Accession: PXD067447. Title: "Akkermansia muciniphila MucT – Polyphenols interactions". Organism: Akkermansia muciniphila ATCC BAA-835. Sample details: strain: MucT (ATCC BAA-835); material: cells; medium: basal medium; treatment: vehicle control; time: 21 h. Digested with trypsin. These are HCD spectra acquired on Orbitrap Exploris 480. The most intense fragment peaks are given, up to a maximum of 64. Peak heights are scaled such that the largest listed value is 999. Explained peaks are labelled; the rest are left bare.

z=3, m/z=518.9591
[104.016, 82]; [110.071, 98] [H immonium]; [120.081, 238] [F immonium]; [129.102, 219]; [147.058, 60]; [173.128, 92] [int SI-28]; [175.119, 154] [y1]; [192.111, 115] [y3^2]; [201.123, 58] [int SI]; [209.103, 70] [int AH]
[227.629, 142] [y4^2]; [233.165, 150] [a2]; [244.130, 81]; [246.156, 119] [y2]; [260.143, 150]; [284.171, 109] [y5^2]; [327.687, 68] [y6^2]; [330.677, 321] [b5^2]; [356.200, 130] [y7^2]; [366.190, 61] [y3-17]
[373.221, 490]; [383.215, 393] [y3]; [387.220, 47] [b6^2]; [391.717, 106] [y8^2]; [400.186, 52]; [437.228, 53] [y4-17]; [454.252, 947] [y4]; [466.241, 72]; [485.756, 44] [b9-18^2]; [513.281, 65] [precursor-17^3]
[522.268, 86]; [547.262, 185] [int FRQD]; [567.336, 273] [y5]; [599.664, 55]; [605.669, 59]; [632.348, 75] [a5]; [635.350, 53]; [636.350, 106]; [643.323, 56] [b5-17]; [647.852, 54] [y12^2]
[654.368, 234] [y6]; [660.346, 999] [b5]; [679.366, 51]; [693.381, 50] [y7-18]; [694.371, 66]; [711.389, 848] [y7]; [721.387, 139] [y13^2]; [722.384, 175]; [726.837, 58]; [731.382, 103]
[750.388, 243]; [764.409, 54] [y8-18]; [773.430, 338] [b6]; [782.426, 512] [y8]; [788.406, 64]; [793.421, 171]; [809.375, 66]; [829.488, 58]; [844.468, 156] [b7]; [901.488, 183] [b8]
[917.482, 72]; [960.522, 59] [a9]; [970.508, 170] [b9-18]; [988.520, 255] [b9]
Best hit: LFRQDIAGSIAHAR, highly likely
Monoisotopic mass: 1553.8427 Da
Intensity explained: 75%
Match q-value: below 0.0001
Source protein: Argininosuccinate lyase (argH, B2UQD9)
Residues: 30-43
Organism: Akkermansia muciniphila
Order not shown by the fragments: R3-D5